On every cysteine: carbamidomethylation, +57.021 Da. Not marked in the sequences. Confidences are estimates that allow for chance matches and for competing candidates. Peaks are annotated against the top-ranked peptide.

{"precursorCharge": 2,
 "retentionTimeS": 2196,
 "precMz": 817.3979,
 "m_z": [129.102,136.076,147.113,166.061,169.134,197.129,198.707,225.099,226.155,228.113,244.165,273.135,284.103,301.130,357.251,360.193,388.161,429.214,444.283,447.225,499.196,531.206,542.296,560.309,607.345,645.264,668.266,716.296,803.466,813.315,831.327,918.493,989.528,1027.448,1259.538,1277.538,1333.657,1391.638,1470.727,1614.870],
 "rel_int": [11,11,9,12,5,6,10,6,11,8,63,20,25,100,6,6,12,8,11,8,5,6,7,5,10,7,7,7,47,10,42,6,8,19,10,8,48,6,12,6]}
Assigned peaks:
y1 +K	147.113
y2 +P	244.165
y3 +L	357.251
y4 +S	444.283
y5 +Y	607.345
y7 +PV	803.466
y8 +D	918.493
y9 +A	989.528
y12 +SEQ	1333.657
y13 +H	1470.727
b2 +YH	301.130
b3 +S	388.161
b5 +EQ	645.264
b6 +A	716.296
b7 +D	831.327
b9 +PV	1027.448
b11 +YS	1277.538
y1-H2O	129.102
y2-H2O	226.155
b4-H2O	499.196
b7-H2O	813.315
b11-H2O	1259.538
a2	273.135
PV-CO internal	169.134
PV internal	197.129
HS internal	225.099
PVY internal	360.193
PVYS internal	447.225
PVYSL internal	560.309
imm Y	136.076
First choice: YHSEQADPVYSLPK
Estimated confidence: 99%
PTMs: none
Formula: C74H108N18O24
Monoisotopic mass: 1632.7784 Da
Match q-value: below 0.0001
Protein: DUF5723 domain-containing protein (FUT82_00655, A0A0B7GU13)
Protein positions: 318-331
Precursor neutral mass: 1632.781 Da
Residues whose order the peaks leave open: E4-Q5, P8-V9

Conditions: Sample details: organism: Treponema phagedenis; material: cell pellet. The peptides come from proteins digested with trypsin. Tandem mass spectra were obtained on Q Exactive.